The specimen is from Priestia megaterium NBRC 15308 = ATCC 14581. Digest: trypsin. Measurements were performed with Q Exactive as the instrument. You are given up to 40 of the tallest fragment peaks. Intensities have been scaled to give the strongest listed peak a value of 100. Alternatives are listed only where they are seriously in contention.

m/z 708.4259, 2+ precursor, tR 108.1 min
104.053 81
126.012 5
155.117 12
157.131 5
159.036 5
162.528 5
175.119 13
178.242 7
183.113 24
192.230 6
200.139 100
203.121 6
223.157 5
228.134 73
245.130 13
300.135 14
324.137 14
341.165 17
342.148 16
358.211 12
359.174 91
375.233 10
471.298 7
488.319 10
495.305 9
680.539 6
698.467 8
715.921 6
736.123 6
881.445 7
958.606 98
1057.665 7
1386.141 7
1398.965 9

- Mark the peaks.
  y1+ +R = 175.119; y3+ +SL = 375.233; y4+ +L = 488.319; y8+ = 958.606; y9+ +V = 1057.665; b2+ +NL = 228.134; b3+ +M = 359.174; y3-NH3+ = 358.211; y4-NH3+ = 471.298; b3-H2O+ = 341.165; b3-NH3+ = 342.148; a2+ = 200.139; LM internal = 245.130; M immonium = 104.053

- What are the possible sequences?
  NLMVPFLLLSLR
Estimated probability: 99%

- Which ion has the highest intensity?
  m/z 200.139 corresponds to a2+, i.e. the first 2 residues (NL), charge 1+, minus CO.

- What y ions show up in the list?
  y1, y3, y4, y8 and y9.